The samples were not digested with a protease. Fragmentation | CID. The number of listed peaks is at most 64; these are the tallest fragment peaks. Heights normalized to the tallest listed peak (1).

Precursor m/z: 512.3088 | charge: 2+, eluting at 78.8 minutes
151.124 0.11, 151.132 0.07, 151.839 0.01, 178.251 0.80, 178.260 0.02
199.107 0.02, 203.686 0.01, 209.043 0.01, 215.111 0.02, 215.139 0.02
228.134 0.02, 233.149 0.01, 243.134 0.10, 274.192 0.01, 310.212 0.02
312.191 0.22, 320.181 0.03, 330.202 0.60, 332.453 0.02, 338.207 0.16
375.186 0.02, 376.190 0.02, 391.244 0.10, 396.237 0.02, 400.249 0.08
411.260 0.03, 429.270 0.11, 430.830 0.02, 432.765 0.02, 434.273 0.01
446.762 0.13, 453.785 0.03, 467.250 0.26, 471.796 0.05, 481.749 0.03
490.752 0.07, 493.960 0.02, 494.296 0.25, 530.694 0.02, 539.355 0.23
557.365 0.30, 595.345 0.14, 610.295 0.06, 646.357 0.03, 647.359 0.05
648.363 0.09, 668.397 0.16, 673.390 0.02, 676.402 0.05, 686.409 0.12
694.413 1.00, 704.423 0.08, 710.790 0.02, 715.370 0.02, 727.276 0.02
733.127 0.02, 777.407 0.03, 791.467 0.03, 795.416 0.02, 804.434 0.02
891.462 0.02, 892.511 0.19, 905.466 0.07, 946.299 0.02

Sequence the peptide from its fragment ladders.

Charge 2+ and m/z 512.3088 put the neutral mass of the precursor at 1022.603 Da.

We read the y series from the C-terminus, starting from water plus a proton (19.018):
y2 233.149: +214.131 = a gap that fits L/I + T (order open)
y3 330.202: +97.053 = P
y4 429.270: +99.068 = V
y5 557.365: +128.095 = K
y6 686.409: +129.044 = E
MH+ - last y ion: 337.20 = unidentified residues

Series: b; read from: N-terminus; start: a proton (1.007):
b? 338.207: +337.200 = unidentified residues
b? 467.250: +129.043 = E
b? 595.345: +128.095 = K
b? 694.413: +99.068 = V
b? 791.467: +97.054 = P
b? 892.511: +101.044 = T
Step from the final b ion to the whole peptide (MH+ - H2O): 113.09 = L/I

What the steps support is <gap 337.200>EKVPTL; they leave the rest open. L is written for L/I.

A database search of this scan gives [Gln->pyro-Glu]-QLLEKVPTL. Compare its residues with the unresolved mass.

[Gln->pyro-Glu]-QLL accounts for the 337.200 gap (calc. 337.200).
Whole peptide: calculated 1022.601 Da, measured 1022.603.

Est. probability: 0.99
Explained peaks: 199.107 [internal PT]; 215.139 [y2-18]; 233.149 [y2]; 243.134 [internal LE]; 310.212 [a3]; 312.191 [y3-18]; 330.202 [y3]; 338.207 [b3]; 391.244 [y7-18^2]; 396.237 [b7^2]; 400.249 [y7^2]; 411.260 [y4-18]; 429.270 [y4]; 446.762 [b8^2]; 467.250 [b4]; 539.355 [y5-18]; 557.365 [y5]; 595.345 [b5]; 668.397 [y6-18]; 676.402 [b6-18]; 686.409 [y6]; 694.413 [b6]; 791.467 [b7]; 892.511 [b8]